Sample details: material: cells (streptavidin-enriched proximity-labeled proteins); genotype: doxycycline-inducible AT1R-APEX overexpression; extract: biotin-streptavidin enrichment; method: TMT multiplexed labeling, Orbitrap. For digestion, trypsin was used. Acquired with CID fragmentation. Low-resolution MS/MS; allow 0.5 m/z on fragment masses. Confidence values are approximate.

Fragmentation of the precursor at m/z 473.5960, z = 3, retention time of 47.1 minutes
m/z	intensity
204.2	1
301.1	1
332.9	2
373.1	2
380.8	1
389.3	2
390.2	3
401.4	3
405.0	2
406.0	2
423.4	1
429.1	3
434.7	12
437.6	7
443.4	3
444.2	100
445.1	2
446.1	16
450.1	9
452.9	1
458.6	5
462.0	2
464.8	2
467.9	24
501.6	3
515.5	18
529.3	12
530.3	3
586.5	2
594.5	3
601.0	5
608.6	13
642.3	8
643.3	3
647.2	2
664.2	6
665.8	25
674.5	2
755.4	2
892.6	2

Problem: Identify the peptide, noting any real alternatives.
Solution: [TMT6plex]-LADIIHHWNA (confidence 99%)

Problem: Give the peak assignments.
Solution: 390.2 y3; 664.2 y5; 446.1 y7^2+; 529.3 b3; 642.3 b4; 515.5 b7^2+; 608.6 b8^2+; 665.8 b9^2+; 444.2 b9^3+; 373.1 y3-NH3; 467.9 precursor-H2O^3+; 530.3 b3 isotope; 643.3 b4 isotope

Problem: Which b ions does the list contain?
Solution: b3, b4, b7, b8 and b9.

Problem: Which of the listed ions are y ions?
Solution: y3, y5 and y7.

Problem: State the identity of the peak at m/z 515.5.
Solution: m/z: 515.5 | Ion: b7^2+ | Description: the first 7 residues (LADIIHH), charge 2+